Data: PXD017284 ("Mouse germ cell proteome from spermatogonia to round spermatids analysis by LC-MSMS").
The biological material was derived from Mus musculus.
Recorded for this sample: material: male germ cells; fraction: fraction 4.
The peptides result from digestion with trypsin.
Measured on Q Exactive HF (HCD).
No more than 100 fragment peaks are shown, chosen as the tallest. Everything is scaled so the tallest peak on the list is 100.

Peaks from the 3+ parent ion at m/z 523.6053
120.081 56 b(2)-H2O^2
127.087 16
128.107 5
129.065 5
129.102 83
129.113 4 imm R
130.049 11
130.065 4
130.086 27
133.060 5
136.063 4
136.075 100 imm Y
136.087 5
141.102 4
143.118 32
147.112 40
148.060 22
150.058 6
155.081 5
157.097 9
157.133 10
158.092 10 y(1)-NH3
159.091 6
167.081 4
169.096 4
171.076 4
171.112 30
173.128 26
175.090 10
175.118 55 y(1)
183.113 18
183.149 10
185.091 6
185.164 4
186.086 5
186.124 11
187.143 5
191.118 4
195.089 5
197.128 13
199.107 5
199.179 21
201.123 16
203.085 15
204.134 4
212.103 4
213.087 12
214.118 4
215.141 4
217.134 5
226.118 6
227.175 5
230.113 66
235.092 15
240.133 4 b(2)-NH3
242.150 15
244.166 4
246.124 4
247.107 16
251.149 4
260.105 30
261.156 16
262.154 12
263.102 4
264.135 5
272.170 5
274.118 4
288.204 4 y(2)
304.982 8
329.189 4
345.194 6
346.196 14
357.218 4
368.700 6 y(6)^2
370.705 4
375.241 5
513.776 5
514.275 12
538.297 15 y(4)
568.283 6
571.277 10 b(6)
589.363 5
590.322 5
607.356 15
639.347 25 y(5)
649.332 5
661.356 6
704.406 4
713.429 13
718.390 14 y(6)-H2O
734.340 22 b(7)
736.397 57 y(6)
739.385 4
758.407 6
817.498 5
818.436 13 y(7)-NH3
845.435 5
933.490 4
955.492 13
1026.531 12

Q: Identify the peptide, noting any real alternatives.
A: KQGAEGYVPTSYLR
Est. probability: 99%
Other possibilities: nothing close

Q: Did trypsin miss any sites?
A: 1 missed: after K1.

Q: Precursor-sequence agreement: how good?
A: Theoretical m/z = 523.6071, thus error = -3.4 ppm.